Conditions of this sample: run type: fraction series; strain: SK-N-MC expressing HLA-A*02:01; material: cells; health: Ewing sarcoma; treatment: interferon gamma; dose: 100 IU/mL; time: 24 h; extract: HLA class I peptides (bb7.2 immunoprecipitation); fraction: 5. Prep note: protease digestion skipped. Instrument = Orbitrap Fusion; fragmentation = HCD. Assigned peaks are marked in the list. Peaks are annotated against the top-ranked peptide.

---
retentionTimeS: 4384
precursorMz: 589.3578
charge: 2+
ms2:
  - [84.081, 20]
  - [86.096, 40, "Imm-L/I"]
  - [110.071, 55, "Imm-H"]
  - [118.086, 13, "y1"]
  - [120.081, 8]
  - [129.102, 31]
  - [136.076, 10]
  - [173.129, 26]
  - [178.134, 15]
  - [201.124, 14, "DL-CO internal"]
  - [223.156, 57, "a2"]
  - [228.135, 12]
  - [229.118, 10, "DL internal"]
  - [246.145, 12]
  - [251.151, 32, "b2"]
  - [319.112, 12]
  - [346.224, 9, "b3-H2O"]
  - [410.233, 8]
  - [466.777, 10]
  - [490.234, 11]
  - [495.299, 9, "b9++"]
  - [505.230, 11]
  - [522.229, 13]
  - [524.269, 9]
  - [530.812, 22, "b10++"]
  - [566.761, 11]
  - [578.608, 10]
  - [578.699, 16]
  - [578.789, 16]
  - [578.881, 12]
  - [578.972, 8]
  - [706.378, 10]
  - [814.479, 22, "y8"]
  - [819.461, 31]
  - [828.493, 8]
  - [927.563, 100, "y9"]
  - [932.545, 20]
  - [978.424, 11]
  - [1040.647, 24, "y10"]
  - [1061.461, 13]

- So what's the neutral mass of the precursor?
  1176.701 Da, calculated as (m/z − 1.00728) × 2.

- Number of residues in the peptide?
  The peptide is 11 residues long.

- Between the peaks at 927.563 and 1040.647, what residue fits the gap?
  The gap amounts to 113.084; the matching residue is leucine or isoleucine (L/I) at residue mass 113.084.

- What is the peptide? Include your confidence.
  {"HILGIRDLAAV": "very strong"}

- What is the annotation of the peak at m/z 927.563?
  The annotation at m/z 927.563 is y9, which stands for the last 9 residues (LGIRDLAAV), charge 1+.